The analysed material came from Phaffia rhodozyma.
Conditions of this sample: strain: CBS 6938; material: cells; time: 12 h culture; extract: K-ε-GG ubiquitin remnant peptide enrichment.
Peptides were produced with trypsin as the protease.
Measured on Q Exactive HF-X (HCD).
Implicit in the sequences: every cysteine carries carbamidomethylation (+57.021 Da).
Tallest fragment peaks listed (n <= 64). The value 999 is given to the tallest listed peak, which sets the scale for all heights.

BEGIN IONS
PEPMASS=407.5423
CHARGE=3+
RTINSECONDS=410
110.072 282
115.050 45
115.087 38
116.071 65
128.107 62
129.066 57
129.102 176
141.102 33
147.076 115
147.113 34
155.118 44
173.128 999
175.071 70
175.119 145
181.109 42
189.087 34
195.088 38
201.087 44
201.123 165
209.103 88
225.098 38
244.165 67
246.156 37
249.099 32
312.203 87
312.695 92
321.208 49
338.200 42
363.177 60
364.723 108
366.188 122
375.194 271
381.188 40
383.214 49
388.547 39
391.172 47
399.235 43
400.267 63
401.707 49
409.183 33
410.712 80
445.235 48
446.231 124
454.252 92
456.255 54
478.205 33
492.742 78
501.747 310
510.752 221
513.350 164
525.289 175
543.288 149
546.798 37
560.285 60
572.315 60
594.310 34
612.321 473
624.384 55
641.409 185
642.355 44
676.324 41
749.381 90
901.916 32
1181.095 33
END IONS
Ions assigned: 175.119: y1 +R | 246.156: y2 +A | 383.214: y3 +H | 454.252: y4 +A | 525.289: y5 +A | 612.321: y6 +S | 749.381: y7 +H | 375.194: y7(2+) | 410.712: y8(2+) +A | 446.231: y9(2+) +A | 510.752: y10(2+) +E | 560.285: y11(2+) +V | 201.123: b2 +TV | 366.188: y3-NH3 | 594.310: y6-H2O | 401.707: y8-H2O(2+) | 501.747: y10-H2O(2+) | 173.128: a2 | 181.109: internal-AH-CO | 201.087: internal-EA | 209.103: internal-AH | 225.098: internal-HS | 409.183: internal-EAAH | 110.072: immonium H
Putative peptide: TVEAAHSAAHAR, 0.99
Formula: C50H81N19O17; Calculated mass: 1219.6058 Da; Mass error: -0.6 ppm; Cleavages seen: 11 of 11; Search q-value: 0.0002; Order taken from the database: none